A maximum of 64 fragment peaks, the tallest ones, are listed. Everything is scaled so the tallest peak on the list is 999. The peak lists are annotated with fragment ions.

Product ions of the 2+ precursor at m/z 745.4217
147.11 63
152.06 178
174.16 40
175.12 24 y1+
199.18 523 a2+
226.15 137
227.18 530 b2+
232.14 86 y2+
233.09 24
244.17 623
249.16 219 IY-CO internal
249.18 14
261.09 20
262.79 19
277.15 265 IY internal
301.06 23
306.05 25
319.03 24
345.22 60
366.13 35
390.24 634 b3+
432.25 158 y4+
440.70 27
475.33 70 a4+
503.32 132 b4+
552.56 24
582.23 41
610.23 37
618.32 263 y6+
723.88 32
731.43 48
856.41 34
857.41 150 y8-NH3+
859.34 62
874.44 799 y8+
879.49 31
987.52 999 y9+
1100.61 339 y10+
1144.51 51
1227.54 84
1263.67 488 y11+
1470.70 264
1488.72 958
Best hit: LIYIIQQGESIGR
Reliability: 99%
Other contenders: none found
Mods: none | Chemical formula: C67H112N18O20 | Monoisotopic mass: 1488.8300 Da | Matched intensity: 66% | From protein: Probable coatomer subunit gamma (copg-1, Q22498) | Residues: 47-59 | Species: Caenorhabditis elegans

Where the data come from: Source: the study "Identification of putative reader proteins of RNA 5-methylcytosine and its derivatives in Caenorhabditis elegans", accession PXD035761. This one is from Caenorhabditis elegans. Sample details: material: whole worm lysate, RNA bait pulldown; time: gravid adult; medium: NGM plates with E. coli HB101. The proteins underwent trypsin digestion. Spectrometer: Q Exactive. Where isotope peaks gave a fragment's charge, it was converted to its singly charged m/z.